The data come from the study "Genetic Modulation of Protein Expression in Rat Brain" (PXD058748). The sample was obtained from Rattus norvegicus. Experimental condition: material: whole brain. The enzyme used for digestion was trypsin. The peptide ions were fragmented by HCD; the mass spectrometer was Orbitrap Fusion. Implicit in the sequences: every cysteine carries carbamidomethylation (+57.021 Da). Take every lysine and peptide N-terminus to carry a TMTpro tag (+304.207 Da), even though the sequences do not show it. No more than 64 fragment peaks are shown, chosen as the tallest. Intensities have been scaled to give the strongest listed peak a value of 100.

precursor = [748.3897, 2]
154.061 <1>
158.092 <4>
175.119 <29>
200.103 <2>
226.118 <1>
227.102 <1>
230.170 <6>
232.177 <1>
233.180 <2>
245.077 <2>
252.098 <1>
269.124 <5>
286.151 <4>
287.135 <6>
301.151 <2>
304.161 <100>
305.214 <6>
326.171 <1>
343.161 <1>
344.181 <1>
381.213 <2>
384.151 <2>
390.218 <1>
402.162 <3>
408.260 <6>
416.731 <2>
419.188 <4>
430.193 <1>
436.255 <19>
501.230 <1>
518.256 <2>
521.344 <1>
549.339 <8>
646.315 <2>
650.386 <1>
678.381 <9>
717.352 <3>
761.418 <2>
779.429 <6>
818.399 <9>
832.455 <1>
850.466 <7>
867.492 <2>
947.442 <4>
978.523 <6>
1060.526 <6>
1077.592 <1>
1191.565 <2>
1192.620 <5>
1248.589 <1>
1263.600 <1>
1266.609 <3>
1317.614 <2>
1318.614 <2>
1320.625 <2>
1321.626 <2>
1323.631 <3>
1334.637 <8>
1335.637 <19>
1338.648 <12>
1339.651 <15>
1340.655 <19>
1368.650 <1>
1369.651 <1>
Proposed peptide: MIETAQVDER [very high, 99%]
PTMs: only the fixed ones; Calculated mass: 1494.7673 Da; Error: -1.6 ppm; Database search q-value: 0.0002; From protein: Ras-related protein Rab-21 (Rab21, Q6AXT5); Residues: 178-187; Protein's organism: Rattus norvegicus; Order taken from the database: none
Marked peaks:
154.061 <1> = unknown
158.092 <4> = y1-NH3+
175.119 <29> = y1+
200.103 <2> = internal-AQ
226.118 <1> = unknown
227.102 <1> = unknown
230.170 <6> = unknown
232.177 <1> = unknown
233.180 <2> = unknown
245.077 <2> = internal-DE
252.098 <1> = unknown
269.124 <5> = unknown
286.151 <4> = y2-H2O+
287.135 <6> = y2-NH3+
301.151 <2> = internal-TAQ
304.161 <100> = y2+
305.214 <6> = whole tag
326.171 <1> = internal-IET-H2O
343.161 <1> = internal-QVD
344.181 <1> = internal-IET
381.213 <2> = unknown
384.151 <2> = unknown
390.218 <1> = unknown
402.162 <3> = y3-NH3+
408.260 <6> = a1+
416.731 <2> = unknown
419.188 <4> = y3+
430.193 <1> = internal-ETAQ
436.255 <19> = b1+
501.230 <1> = y4-NH3+
518.256 <2> = y4+
521.344 <1> = a2+
549.339 <8> = b2+
646.315 <2> = y5+
650.386 <1> = a3+
678.381 <9> = b3+
717.352 <3> = y6+
761.418 <2> = b4-H2O+
779.429 <6> = b4+
818.399 <9> = y7+
832.455 <1> = b5-H2O+
850.466 <7> = b5+
867.492 <2> = unknown
947.442 <4> = y8+
978.523 <6> = b6+
1060.526 <6> = y9+
1077.592 <1> = b7+
1191.565 <2> = unknown
1192.620 <5> = b8+
1248.589 <1> = unknown
1263.600 <1> = unknown
1266.609 <3> = unknown
1317.614 <2> = unknown
1318.614 <2> = unknown
1320.625 <2> = unknown
1321.626 <2> = unknown
1323.631 <3> = unknown
1334.637 <8> = unknown
1335.637 <19> = unknown
1338.648 <12> = unknown
1339.651 <15> = unknown
1340.655 <19> = unknown
1368.650 <1> = unknown
1369.651 <1> = unknown